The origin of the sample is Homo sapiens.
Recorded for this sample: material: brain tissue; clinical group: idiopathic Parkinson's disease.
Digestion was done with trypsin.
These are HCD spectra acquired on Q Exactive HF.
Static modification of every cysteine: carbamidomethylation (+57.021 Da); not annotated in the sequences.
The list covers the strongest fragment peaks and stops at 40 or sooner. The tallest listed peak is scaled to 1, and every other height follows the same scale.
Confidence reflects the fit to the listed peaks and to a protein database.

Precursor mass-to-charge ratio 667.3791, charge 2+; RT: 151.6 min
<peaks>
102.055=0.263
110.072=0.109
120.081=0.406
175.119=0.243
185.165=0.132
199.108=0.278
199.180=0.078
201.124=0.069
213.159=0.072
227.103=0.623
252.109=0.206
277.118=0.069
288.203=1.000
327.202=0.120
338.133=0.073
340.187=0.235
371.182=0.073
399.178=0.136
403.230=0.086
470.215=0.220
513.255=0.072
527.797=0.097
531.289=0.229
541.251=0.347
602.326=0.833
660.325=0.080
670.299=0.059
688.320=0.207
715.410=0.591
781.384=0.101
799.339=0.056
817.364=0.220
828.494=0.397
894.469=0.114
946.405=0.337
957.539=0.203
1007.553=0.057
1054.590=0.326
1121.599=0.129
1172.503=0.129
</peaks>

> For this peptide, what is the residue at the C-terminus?
Arginine [R].

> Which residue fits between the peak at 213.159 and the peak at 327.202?
Peak-to-peak difference 114.043; matches asparagine (N), residue mass 114.043.

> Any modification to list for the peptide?
None.

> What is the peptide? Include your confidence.
IVNLLNDLYTR [almost certain, 99%]

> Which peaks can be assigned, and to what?
175.119 y1, 781.384 y6, 894.469 y7, 1007.553 y8, 1121.599 y9, 213.159 b2, 327.202 b3, 602.326 y10-NH3^2, 185.165 a2
Apparently also in the isolation window: GGHFAAFEEPELLAQDIR (3+), giving 252.109 b3, 288.203 y2, 399.178 b4, 403.230 y3, 470.215 b5, 531.289 y4, 541.251 b6, 688.320 b7, 715.410 y6, 817.364 b8, 828.494 y7, 946.405 b9, 957.539 y8, 1054.590 y9, 1172.503 b11